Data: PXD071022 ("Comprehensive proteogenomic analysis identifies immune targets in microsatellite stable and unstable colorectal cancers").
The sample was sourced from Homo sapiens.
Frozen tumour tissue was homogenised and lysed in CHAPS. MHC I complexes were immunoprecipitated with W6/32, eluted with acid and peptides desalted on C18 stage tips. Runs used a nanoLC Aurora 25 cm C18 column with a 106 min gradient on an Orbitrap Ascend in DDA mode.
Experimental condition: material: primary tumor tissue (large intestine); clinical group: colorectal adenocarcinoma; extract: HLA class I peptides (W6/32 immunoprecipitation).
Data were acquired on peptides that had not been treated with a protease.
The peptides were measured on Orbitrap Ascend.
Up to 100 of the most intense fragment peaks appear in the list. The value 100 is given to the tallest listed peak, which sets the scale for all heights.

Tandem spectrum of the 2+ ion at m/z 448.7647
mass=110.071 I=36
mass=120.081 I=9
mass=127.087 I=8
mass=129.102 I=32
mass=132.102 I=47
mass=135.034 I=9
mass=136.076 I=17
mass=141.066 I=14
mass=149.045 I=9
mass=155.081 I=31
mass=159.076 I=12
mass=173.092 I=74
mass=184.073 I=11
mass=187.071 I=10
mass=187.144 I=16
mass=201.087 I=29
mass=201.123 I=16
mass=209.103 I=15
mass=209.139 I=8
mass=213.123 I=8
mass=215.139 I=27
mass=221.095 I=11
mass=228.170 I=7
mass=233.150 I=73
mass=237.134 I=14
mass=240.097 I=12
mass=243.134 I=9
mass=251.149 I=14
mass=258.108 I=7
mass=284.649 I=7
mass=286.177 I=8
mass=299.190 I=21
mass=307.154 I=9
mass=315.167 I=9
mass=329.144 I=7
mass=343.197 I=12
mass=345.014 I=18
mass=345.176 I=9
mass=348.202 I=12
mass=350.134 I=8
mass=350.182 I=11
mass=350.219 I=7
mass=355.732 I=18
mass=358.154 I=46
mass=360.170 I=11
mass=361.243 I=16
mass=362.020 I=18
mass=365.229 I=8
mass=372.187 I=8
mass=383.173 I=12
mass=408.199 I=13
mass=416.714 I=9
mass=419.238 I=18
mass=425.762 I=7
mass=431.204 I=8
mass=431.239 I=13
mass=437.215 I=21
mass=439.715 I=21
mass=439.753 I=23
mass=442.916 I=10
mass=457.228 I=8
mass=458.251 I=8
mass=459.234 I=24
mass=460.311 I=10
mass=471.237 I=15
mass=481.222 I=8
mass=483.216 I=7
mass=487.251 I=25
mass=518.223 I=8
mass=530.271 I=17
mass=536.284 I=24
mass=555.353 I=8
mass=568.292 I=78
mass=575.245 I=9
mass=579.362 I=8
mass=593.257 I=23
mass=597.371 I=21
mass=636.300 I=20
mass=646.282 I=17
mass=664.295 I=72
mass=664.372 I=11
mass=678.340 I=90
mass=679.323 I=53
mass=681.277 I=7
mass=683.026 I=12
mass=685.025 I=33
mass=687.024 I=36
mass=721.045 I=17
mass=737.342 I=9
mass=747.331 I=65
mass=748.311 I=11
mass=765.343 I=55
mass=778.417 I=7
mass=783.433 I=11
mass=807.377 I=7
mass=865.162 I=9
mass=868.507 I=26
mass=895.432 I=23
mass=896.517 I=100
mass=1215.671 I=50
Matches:
1. GEIHVKTL (very high)
PTMs: none | Chemical formula: C40H69N11O12 | Calculated mass: 895.5127 Da | Precursor error: +2.4 ppm | Share of listed intensity explained: 23% | Observed mass: 895.515 Da | Stretches of unproven order: G1-E2
Marked peaks:
ion	m/z
y1	132.102
y2	233.150
y3	361.243
y4	460.311
y5	597.371
y5^2+	299.190
y6^2+	355.732
b2	187.071
b4	437.215
b5	536.284
b6	664.372
y2-H2O	215.139
y5-H2O	579.362
a2	159.076
precursor-H2O^2+	439.753
precursor	896.517
immonium H	110.071